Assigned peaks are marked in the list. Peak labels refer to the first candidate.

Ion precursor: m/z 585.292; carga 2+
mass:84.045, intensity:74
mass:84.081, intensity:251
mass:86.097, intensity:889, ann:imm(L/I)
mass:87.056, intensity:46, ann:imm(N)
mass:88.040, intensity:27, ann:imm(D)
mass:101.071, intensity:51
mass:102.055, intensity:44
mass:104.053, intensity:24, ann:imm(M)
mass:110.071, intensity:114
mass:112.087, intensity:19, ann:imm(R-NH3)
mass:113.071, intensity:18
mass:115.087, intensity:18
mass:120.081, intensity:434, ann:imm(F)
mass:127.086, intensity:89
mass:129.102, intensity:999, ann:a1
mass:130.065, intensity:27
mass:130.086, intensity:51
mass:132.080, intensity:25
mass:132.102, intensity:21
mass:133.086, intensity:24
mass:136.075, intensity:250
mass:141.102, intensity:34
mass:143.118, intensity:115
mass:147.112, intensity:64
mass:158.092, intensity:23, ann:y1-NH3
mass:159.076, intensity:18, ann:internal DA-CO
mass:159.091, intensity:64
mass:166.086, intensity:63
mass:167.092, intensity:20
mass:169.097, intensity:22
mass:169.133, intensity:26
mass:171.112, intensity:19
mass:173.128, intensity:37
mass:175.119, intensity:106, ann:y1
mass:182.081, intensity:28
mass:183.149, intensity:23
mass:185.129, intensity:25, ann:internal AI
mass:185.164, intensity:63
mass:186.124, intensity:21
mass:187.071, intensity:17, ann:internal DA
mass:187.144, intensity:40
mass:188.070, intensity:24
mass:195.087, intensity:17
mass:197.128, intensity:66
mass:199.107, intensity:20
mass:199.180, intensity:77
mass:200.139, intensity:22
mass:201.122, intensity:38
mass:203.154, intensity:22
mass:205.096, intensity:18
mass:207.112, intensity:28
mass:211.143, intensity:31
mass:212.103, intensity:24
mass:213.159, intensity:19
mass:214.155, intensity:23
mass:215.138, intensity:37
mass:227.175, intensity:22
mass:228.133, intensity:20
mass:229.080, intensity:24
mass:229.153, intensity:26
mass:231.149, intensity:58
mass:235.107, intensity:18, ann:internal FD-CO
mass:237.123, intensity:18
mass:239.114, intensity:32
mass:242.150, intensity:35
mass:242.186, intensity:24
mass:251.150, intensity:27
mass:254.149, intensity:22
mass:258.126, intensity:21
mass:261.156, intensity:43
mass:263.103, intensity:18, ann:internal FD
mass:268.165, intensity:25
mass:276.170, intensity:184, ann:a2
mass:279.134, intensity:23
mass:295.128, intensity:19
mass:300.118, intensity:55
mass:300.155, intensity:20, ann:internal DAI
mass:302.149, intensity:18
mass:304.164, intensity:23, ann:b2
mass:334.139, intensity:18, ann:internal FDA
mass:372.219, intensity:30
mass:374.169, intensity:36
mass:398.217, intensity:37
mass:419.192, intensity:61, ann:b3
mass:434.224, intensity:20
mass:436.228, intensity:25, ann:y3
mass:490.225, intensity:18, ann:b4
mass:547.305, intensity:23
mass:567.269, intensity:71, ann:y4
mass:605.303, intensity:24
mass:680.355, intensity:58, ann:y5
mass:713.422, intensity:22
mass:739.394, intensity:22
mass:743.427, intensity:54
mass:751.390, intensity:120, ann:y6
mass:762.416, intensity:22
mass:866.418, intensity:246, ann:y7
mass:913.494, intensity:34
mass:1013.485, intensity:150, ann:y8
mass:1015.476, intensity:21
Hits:
  [+57.0215]-VFDAIMNFR - 85%
  anything else - 15%
PTMs: carbamidomethylation on the N-terminus
Elemental formula: C53H80N14O14S
Cleavages seen: 7 of 8
Observed mass: 1168.569 Da

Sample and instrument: The sample: genotype: wild type; material: liver. Digested with trypsin. How were the ions fragmented? By HCD.